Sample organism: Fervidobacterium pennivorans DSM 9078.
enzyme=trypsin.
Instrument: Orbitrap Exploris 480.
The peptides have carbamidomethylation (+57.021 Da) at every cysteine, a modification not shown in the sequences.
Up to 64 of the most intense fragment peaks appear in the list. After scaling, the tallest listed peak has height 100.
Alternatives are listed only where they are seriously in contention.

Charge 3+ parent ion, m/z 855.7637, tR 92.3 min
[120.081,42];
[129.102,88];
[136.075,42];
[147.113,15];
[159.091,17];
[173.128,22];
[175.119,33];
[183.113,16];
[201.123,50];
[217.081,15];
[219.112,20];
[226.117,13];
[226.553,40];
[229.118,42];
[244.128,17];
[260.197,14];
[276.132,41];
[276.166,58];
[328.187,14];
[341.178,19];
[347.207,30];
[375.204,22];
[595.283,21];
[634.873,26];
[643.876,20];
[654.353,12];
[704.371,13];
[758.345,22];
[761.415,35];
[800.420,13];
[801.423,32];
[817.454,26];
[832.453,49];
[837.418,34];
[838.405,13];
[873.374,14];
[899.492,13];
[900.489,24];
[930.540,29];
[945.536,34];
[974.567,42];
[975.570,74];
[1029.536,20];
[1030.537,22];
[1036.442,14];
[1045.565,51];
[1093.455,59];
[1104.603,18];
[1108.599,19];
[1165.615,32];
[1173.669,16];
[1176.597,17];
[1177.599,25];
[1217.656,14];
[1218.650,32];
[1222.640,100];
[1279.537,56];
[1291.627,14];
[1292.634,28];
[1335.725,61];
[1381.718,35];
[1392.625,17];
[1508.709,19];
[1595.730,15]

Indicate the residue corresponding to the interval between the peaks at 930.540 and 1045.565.
gap=115.025; residue=aspartate (D); residue mass=115.027

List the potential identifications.
VFSRDVLLDKLWGYDYFGDTR (99%)

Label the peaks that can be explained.
1093.455 y(9), 276.166 y(2), 1279.537 y(10), 1045.565 b(9), 120.081 immonium F, 136.075 immonium Y, 175.119 y(1), 930.540 b(8), 817.454 b(7), 634.873 b(11)-18^2, 758.345 y(6), 595.283 y(5), 643.876 b(11)^2, 1392.625 y(11), 159.091 immonium W, 1173.669 b(10), 328.187 int DVL, 873.374 y(7), 1036.442 y(8), 800.420 b(7)-17, 704.371 b(6)
Probably co-isolated: AFGVLGGYIAGSETLVR, 2+, precursor 855.47. Ions: 219.112 b(2), 276.132 b(3), 375.204 b(4), 761.415 y(7), 832.453 y(8), 945.536 y(9), 1108.599 y(10), 1165.615 y(11), 1222.640 y(12), 1335.725 y(13)